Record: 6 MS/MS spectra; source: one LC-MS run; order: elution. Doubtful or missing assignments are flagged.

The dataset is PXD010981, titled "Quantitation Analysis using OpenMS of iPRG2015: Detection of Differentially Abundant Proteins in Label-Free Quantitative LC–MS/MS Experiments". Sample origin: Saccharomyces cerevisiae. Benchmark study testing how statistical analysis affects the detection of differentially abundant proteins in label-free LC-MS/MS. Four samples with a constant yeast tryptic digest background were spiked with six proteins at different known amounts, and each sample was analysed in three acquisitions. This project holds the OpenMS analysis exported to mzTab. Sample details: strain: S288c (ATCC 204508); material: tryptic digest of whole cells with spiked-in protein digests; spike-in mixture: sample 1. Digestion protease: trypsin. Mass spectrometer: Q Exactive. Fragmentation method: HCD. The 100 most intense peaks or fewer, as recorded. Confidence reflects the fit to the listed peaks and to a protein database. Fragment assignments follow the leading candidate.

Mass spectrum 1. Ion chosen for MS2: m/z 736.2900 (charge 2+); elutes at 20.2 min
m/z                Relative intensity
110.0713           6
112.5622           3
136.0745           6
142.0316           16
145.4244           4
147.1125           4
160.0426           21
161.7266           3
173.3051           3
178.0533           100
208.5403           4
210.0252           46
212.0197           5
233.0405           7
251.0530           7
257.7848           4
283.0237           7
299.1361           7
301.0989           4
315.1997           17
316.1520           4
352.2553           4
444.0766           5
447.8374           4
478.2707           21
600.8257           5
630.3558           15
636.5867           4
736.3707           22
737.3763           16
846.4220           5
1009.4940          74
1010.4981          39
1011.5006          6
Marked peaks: none made
Proposed sequence: none found

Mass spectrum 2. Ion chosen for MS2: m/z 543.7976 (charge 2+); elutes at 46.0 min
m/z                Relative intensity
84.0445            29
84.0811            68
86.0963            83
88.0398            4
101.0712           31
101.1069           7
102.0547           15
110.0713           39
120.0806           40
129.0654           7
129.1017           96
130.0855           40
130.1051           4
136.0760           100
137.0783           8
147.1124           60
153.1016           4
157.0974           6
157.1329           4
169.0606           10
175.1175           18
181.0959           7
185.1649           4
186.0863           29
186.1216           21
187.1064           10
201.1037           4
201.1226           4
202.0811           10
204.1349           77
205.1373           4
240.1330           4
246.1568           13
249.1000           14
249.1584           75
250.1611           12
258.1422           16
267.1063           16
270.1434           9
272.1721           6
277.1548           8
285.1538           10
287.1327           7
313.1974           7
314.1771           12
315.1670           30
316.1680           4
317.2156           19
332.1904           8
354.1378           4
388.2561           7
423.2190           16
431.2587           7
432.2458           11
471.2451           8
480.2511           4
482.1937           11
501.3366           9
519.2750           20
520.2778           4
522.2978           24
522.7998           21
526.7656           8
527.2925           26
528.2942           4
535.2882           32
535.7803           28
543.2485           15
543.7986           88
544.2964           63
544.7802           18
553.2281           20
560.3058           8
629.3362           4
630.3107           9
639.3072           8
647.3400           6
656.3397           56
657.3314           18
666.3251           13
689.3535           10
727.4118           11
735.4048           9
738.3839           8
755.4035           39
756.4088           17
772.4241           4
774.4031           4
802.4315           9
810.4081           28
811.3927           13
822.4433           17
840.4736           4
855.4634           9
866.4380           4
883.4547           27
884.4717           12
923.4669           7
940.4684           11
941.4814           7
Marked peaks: none made
Proposed sequence: no confident match

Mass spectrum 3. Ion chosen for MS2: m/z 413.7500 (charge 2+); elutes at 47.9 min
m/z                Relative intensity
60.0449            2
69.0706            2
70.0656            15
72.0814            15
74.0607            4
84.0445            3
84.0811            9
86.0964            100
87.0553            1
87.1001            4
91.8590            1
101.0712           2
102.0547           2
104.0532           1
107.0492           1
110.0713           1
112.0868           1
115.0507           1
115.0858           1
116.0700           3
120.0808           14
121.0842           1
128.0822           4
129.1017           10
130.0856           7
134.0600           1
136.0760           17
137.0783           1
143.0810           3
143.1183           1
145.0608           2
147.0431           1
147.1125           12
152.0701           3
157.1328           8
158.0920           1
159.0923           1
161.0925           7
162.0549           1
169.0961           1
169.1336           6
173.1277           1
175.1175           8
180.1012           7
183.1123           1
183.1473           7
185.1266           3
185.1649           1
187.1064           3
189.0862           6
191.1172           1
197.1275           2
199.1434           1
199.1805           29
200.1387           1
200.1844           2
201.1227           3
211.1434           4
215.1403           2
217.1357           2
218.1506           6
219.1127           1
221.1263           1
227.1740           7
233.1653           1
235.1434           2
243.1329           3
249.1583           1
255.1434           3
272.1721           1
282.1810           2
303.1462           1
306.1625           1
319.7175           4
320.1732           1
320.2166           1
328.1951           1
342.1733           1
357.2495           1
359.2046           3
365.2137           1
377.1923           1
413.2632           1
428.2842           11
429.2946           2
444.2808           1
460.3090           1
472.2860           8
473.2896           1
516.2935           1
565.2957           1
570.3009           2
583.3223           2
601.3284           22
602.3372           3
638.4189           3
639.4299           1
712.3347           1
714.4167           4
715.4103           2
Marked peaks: none made
Proposed sequence: unidentified

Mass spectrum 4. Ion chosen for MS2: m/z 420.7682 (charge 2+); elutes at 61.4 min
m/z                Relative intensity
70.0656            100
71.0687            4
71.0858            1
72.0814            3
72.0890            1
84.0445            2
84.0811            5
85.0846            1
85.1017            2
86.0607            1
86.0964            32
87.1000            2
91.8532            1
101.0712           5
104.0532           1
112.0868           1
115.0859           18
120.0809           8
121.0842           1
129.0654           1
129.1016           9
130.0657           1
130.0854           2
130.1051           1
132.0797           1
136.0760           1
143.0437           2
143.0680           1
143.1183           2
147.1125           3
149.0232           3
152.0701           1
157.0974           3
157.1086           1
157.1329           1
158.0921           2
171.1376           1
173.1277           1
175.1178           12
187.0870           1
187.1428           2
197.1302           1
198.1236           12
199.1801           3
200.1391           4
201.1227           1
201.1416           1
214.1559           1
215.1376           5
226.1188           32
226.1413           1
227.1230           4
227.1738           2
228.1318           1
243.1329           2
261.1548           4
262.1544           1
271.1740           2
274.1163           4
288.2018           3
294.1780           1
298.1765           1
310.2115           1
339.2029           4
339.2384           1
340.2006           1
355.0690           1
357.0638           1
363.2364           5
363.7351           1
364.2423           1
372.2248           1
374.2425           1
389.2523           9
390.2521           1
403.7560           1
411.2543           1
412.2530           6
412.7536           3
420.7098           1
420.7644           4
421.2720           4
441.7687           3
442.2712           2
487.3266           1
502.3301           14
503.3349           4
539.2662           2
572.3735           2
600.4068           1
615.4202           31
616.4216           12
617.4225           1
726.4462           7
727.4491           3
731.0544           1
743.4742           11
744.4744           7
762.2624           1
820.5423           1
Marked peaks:
- 70.0656: P immonium
- 86.0964: L/I immonium
- 226.1188: b2
- 615.4202: y5
- 502.3301: y4
- 198.1236: a2
- 616.4216: y5 isotope
- 175.1178: y1
- 743.4742: y6
- 389.2523: y3
- 726.4462: y6-NH3
- 744.4744: y6 isotope
- 412.2530: p-NH3++
- 215.1376: internal LT
- 101.0712: Q immonium
- 363.2364: y6-H2O++
- 71.0687: P immonium isotope
- 339.2029: b3
- 503.3349: y4 isotope
- 227.1230: b2 isotope
- 199.1801: internal LL-CO
- 727.4491: y6-NH3 isotope
- 288.2018: y2
- 412.7536: p-NH3++ isotope
- 271.1740: y2-NH3
- 227.1738: internal LL
- 84.0445: Q-NH3 immonium
- 187.1428: internal LT-CO
- 158.0921: y1-NH3
- 87.1000: L/I immonium isotope
- 363.7351: y6-H2O++ isotope
- 372.2248: y3-NH3
- 617.4225: y5 2nd isotope
- 197.1302: internal LT-H2O
- 157.1086: y1-H2O
- 112.0868: R-NH3 immonium
- 390.2521: y3 isotope
Proposed sequence: PQLLTLR
Estimated confidence: good
Next best: n/a
Calculated monoisotopic mass: 839.5229 Da | Mass error: -1.2 ppm | Bond coverage: 6 of 6

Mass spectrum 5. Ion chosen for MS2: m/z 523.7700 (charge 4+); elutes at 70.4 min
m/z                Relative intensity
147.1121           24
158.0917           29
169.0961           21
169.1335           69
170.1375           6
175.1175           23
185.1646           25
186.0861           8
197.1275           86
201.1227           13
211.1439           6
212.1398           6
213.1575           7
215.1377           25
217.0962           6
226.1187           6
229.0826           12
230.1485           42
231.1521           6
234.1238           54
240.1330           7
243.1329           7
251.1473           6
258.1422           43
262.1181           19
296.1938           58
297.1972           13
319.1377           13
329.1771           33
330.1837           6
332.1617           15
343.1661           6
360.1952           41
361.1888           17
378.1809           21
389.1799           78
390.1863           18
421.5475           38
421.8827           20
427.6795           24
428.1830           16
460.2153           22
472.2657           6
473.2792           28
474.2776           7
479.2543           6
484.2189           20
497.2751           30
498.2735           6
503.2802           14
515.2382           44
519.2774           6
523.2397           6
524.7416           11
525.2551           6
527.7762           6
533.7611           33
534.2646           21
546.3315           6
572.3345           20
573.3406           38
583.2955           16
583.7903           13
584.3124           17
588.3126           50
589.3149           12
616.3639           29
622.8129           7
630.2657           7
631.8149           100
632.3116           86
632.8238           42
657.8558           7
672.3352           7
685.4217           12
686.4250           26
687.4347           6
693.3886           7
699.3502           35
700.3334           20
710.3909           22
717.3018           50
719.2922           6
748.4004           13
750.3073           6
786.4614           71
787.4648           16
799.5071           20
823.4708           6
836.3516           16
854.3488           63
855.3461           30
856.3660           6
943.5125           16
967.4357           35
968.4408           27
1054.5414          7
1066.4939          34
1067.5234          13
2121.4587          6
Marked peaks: none made
Proposed sequence: none found

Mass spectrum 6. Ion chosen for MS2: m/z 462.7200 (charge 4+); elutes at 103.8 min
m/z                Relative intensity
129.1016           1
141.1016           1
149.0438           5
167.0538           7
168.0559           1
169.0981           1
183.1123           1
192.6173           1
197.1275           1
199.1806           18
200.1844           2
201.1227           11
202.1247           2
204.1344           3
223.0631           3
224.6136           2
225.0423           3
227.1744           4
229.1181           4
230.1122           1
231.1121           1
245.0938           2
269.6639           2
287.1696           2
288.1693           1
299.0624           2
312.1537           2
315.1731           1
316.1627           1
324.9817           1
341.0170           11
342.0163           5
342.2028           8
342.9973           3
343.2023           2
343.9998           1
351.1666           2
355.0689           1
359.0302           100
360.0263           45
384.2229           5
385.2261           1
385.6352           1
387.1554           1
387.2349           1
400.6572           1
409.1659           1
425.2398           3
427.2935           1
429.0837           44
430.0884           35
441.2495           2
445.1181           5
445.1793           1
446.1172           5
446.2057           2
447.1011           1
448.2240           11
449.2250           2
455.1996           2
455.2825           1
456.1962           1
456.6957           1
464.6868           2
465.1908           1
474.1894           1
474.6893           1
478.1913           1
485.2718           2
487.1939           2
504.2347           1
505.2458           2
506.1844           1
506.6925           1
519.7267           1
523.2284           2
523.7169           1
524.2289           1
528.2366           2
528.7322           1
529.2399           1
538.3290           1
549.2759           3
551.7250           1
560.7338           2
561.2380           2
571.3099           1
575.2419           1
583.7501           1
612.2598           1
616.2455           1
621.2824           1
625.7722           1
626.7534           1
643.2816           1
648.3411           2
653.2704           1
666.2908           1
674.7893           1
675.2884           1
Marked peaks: none made
Proposed sequence: unassigned